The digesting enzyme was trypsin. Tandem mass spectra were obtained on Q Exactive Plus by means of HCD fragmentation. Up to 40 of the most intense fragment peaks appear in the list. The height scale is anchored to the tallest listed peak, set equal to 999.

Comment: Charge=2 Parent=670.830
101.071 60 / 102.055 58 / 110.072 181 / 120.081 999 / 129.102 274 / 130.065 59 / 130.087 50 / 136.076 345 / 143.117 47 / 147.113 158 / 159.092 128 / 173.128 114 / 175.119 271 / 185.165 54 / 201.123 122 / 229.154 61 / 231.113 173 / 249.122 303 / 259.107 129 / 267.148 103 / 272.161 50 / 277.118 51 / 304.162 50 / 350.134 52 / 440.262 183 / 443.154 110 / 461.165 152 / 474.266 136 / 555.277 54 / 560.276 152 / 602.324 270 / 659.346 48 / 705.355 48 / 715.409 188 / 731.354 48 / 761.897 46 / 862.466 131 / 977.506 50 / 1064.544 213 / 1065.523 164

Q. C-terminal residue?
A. Arginine, i.e. R.

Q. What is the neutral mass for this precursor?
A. The neutral mass is 1339.645 Da, from (m/z − 1.00728) × 2.

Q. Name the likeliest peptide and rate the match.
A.
- EFSDFIQAVER, probability 0.99

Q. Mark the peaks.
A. 175.119 y1, 304.162 y2, 474.266 y4, 602.324 y5, 715.409 y6, 977.506 y8, 1064.544 y9, 277.118 b2, 259.107 b2-18, 461.165 b4-18, 102.055 a1, 249.122 a2, 350.134 internal FSD, 101.071 imm Q, 120.081 imm F